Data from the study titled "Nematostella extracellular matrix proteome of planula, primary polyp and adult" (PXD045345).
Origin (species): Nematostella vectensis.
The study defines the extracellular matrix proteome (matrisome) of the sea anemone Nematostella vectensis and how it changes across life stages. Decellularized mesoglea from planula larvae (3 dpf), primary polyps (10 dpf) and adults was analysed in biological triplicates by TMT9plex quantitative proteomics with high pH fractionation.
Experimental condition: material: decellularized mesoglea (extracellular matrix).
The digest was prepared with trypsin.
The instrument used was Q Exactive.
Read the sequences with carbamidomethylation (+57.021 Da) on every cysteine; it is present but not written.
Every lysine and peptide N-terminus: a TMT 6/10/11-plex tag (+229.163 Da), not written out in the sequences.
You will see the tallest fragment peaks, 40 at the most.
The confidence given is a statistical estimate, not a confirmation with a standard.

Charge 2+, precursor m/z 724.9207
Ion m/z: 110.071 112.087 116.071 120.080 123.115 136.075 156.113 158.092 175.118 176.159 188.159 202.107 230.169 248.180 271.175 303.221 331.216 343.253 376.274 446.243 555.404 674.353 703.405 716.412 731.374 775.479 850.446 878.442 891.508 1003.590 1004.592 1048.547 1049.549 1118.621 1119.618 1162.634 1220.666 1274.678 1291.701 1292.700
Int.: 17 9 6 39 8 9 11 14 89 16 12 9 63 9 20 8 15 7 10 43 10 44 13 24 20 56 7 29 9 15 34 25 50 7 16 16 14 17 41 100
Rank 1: TDLDGFLGILR 0.99
Mods: only the fixed ones
Chemical formula: C63[13C]4H110N15[15N]O19
Precursor mass error: +2.1 ppm
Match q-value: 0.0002
From protein: alpha-1,6-mannosyl-glycoprotein 6-beta-N-acetylglucosaminyltransferase (NEMVEDRAFT_v1g201163, A7RRT3)
Location: 189-199
Observed mass: 1447.827 Da
Order not fixed by the main ion series: L3-D4, L7-G8
Peaks accounted for: {"y1": 175.118, "y7": 775.479, "y9": 1003.590, "y10": 1118.621, "b1": 331.216, "b2": 446.243, "b4": 674.353, "b5": 731.374, "b6": 878.442, "b8": 1048.547, "y1-NH3": 158.092, "y2-NH3": 271.175, "a1": 303.221, "a6": 850.446, "immonium R-NH3": 112.087, "immonium F": 120.080, "cleaved tag": 230.169}